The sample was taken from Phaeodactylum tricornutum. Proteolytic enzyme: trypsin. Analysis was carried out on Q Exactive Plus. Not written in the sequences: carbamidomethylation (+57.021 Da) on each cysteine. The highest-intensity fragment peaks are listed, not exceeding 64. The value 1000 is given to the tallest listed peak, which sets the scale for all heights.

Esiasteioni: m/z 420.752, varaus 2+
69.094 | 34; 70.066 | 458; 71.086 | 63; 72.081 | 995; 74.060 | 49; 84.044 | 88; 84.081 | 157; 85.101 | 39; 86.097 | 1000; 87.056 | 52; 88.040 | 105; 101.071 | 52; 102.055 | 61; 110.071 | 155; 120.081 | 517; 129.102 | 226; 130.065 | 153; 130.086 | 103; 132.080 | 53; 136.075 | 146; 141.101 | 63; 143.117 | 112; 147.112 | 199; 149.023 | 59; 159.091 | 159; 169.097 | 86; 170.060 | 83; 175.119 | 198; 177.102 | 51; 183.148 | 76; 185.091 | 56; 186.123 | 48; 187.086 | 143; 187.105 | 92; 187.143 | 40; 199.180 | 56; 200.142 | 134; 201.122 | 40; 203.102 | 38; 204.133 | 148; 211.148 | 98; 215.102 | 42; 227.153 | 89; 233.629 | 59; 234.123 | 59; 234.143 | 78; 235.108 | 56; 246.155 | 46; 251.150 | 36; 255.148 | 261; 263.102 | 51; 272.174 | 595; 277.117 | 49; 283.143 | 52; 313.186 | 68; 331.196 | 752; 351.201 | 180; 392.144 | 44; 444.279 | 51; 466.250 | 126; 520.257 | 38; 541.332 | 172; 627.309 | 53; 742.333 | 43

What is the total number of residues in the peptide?
It has 7 residues.

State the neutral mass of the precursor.
The calculation (m/z − 1.00728) × 2 returns 839.489 Da.

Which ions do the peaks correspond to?
147.112 = y1 +K, 234.143 = y2 +S, 331.196 = y3 +P, 444.279 = y4 +L, 541.332 = y5 +P, 129.102 = y1-H2O, 130.086 = y1-NH3, 313.186 = y3-H2O, 272.174 = a2, 70.066 = Imm-P, 84.081 = Imm-K-NH3, 86.097 = Imm-L/I, 159.091 = Imm-W

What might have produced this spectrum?
  WIPLPSK - 99%